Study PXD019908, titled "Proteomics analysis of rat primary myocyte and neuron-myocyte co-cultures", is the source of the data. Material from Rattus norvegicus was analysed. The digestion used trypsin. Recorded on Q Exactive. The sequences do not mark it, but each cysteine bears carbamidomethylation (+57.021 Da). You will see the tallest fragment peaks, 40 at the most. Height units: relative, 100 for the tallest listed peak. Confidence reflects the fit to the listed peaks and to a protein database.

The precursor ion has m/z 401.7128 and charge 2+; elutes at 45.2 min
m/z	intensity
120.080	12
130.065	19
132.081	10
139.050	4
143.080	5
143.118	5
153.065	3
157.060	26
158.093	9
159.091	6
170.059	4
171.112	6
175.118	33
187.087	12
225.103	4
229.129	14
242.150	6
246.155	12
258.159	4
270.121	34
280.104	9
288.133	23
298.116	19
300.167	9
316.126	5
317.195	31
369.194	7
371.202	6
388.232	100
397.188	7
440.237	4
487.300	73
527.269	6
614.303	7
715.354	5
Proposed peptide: EWVAAAR, firm, 99%
Mods: none
Chemical formula: C36H55N11O10
Theoretical neutral mass: 801.4133 Da
Precursor mass error: -2.9 ppm
Intensity explained: 68%
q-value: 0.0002
Protein: Dipeptidyl peptidase 2 (Dpp7, Q9EPB1)
Protein positions: 481-487
Taxon: Rattus norvegicus
Peak annotations: {"143.080": "int AA", "143.118": "int VA-28", "158.093": "y1-17", "159.091": "imm W", "171.112": "int VA", "175.118": "y1", "229.129": "y2-17", "242.150": "int VAA", "246.155": "y2", "288.133": "a2", "298.116": "b2-18", "300.167": "y3-17", "316.126": "b2", "317.195": "y3", "371.202": "y4-17", "388.232": "y4", "397.188": "b3-18", "487.300": "y5"}